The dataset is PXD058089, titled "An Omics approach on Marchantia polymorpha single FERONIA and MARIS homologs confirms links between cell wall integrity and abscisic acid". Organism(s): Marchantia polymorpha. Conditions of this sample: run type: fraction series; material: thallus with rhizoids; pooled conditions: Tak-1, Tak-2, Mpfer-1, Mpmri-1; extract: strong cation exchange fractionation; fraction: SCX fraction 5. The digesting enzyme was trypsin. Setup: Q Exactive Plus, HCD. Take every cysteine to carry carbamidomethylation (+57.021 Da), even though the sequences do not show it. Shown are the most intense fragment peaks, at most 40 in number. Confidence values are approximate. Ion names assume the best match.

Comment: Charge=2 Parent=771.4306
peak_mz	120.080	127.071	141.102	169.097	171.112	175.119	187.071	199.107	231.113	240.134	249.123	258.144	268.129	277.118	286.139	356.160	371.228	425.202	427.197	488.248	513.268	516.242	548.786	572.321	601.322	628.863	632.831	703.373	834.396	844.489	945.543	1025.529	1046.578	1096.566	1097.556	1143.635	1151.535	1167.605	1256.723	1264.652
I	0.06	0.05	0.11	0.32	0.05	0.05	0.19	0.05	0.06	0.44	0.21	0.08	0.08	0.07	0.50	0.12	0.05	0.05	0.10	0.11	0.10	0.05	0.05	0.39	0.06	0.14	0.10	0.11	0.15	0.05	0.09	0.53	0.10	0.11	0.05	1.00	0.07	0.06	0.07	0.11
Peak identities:
171.112  internal PT-CO
175.119  y1
187.071  b2
199.107  internal PT
258.144  a3
268.129  b3-H2O
286.139  b3
572.321  y10^2
628.863  y11^2
844.489  y7
945.543  y8
1046.578  y9
1143.635  y10
1256.723  y11
Proposed sequence: EGVLPTTNEITVLR, probability 99%
PTMs: none | Elemental formula: C67H116N18O23 | Calculated mass: 1540.8461 Da | Precursor mass error: +0.4 ppm | Intensity explained: 46% | Cleavages seen: 7 of 13 | From protein: G domain-containing protein (AXG93_509s1460, A0A176WAI1) | Protein positions: 534-547